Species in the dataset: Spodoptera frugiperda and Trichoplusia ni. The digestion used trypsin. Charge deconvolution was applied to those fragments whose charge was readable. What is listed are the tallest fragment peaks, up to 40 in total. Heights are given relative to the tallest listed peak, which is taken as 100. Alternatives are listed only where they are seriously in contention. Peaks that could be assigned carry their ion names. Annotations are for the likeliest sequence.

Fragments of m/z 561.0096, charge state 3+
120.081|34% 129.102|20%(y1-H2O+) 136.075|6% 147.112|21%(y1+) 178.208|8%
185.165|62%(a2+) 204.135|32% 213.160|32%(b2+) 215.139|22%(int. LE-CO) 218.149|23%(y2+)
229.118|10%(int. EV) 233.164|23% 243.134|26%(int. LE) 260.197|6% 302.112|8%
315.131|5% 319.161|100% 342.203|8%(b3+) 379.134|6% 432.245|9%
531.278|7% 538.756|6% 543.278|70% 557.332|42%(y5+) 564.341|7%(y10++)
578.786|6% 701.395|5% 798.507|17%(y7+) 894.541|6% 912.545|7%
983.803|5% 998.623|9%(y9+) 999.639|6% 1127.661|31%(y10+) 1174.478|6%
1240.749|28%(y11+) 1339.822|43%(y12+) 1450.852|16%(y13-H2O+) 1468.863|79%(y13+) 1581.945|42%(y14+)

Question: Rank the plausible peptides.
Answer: VLEVLESIKIPIEAK (0.99)